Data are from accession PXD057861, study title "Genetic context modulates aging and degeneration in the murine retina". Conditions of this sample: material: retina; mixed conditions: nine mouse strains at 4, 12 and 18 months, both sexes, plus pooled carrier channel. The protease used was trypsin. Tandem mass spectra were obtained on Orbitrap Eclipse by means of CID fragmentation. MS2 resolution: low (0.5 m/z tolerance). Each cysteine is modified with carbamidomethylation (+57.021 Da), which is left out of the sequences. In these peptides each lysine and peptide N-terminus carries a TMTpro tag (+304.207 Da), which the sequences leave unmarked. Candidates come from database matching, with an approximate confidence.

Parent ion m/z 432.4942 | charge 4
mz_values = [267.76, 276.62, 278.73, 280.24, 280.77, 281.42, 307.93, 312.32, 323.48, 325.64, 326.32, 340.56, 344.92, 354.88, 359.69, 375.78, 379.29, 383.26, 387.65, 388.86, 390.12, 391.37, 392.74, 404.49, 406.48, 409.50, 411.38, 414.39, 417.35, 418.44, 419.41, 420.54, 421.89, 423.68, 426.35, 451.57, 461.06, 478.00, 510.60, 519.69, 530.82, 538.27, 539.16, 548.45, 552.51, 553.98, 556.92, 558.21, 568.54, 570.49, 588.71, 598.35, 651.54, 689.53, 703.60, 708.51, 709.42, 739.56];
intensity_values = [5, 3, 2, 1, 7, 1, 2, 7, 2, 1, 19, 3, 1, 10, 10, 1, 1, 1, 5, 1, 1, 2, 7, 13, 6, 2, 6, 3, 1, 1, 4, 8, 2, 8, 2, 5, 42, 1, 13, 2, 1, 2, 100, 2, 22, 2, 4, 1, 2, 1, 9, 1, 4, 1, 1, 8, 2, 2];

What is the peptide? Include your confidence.
SCVGVFQHGK
Assignment confidence: very strong, 99%

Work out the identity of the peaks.
451.57 is y1, 461.06 is y5^2+, 510.60 is y6^2+, 539.16 is y7^2+, 359.69 is y7^3+, 588.71 is y8^2+, 552.51 is b2, 651.54 is b3, 326.32 is b3^2+, 708.51 is b4, 354.88 is b4^2+, 404.49 is b5^2+, 709.42 is b4 iso1

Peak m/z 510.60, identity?
m/z 510.60 is assigned as y6^2+, that is, the last 6 residues (VFQHGK), charge 2+.

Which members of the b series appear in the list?
b2, b3, b4 and b5.

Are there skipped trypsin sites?
No site was missed.